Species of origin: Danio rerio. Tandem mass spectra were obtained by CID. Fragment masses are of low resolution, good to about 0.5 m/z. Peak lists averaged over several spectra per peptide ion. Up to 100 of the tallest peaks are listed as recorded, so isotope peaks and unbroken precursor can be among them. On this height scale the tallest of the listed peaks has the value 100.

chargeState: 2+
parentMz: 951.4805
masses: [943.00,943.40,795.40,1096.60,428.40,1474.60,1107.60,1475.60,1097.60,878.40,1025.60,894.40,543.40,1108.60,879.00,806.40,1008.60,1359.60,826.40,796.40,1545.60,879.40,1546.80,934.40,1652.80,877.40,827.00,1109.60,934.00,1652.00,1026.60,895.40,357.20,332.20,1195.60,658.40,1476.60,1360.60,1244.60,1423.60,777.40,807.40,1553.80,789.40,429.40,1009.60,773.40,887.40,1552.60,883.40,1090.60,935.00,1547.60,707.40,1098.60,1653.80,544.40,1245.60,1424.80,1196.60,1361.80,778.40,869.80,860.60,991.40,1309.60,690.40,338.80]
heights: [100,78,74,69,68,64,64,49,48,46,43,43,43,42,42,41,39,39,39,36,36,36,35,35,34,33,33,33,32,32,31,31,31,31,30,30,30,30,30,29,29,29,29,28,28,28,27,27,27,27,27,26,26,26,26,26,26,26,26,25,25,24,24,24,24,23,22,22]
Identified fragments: 357.20 [y3], 428.40 [y4], 543.40 [y5], 658.40 [y6], 795.40 [y7], 894.40 [y8], 1025.60 [y9], 1096.60 [y10], 1195.60 [y11], 1309.60 [y12], 1423.60 [y13], 1552.60 [y14], 1652.00 [y15], 826.40 [y15^2+], 883.40 [y16^2+], 707.40 [b6], 806.40 [b7], 877.40 [b8], 1008.60 [b9], 1107.60 [b10], 1244.60 [b11], 1359.60 [b12], 1474.60 [b13], 1545.60 [b14], 773.40 [b14^2+], 332.20 [b3-H2O], 690.40 [b6-NH3], 789.40 [b7-NH3], 991.40 [b9-NH3], 1090.60 [b10-NH3], 796.40 [y7 iso1], 895.40 [y8 iso1], 1009.60 [b9 iso1], 1026.60 [y9 iso1], 1097.60 [y10 iso1], 1108.60 [b10 iso1], 1196.60 [y11 iso1], 1245.60 [b11 iso1], 1360.60 [b12 iso1], 1475.60 [b13 iso1], 1652.80 [y15 iso1]
Sequence: HLVENNVAMVHDDAPLK, probability 0.99
Mods: none
Intensity explained: 62%
Bond coverage: 14 of 16
Order taken from the database: P15-K17